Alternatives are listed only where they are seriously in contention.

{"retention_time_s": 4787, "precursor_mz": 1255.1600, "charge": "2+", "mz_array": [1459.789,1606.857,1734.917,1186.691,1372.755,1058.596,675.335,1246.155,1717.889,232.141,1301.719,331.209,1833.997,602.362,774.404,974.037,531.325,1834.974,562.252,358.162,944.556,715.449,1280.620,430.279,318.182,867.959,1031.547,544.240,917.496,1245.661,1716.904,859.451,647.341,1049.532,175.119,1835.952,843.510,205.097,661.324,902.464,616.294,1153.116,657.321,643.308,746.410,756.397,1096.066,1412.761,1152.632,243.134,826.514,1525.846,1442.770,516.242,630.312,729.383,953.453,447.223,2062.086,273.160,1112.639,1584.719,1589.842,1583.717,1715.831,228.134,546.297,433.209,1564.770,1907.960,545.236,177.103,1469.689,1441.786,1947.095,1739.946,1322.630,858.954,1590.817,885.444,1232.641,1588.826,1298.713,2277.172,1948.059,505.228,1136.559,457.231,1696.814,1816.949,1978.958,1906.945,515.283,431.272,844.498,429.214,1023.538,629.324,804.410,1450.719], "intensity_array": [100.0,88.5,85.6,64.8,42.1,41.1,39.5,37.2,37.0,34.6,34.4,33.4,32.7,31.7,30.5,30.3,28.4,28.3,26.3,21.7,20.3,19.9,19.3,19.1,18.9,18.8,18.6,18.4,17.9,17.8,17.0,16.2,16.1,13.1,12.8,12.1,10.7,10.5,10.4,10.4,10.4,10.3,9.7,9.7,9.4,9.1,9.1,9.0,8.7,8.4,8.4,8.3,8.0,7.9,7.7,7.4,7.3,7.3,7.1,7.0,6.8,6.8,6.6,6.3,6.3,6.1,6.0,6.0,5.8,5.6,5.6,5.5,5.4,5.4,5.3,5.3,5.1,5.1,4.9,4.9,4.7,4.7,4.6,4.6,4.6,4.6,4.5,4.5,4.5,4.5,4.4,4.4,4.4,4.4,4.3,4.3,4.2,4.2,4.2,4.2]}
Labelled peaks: 175.119 = y(1); 177.103 = a(2); 205.097 = b(2); 228.134 = internal VQ; 232.141 = y(2); 243.134 = internal LE; 318.182 = b(3); 331.209 = y(3); 358.162 = internal LED; 429.214 = b(4)-H2O; 430.279 = y(4); 447.223 = b(4); 457.231 = internal EDLV; 505.228 = internal FLED; 531.325 = y(5); 544.240 = b(5)-H2O; 562.252 = b(5); 602.362 = y(6); 647.341 = a(6); 657.321 = b(6)-H2O; 675.335 = b(6); 715.449 = y(7); 746.410 = a(7); 756.397 = b(7)-H2O; 774.404 = b(7); 843.510 = y(8); 858.954 = y(16)-H2O++; 859.451 = y(16)-NH3++; 867.959 = y(16)++; 885.444 = b(8)-NH3; 902.464 = b(8); 917.496 = y(17)++; 944.556 = y(9); 974.037 = y(18)++; 1031.547 = y(19)++; 1049.532 = b(9); 1058.596 = y(10); 1096.066 = y(20)++; 1136.559 = b(10); 1186.691 = y(11); 1245.661 = precursor-H2O++; 1246.155 = precursor-NH3++; 1301.719 = y(12); 1322.630 = b(12); 1372.755 = y(13); 1441.786 = y(14)-H2O; 1442.770 = y(14)-NH3; 1450.719 = b(13); 1459.789 = y(14); 1564.770 = b(14); 1589.842 = y(15)-NH3; 1606.857 = y(15); 1716.904 = y(16)-H2O; 1717.889 = y(16)-NH3; 1734.917 = y(16); 1816.949 = y(17)-NH3; 1833.997 = y(17); 1906.945 = b(17); 1907.960 = b(17) 13C; 2062.086 = y(19); 2277.172 = b(21)
Matches:
1. GFLEDLVQFSADKNTQLATVVGR via the M+1 peak (confidence 90%)
Chemical formula: C111H178N30O36 | Backbone bonds with an ion: 21 of 22 | Precursor neutral mass: 2508.305 Da (M+1 peak)

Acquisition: The sample originates from Maribacter sp. MAR_2009_72. Recorded for this sample: strain: MAR_2009_72 (DSM 29384); material: cells; medium: HaHa_100V with 0.3 g/L casamino acids; treatment: galactose; dose: 2 g/L; time: harvest at OD600 0.25. The peptides come from proteins digested with trypsin. MS2 spectra: HCD, acquired on Q Exactive HF.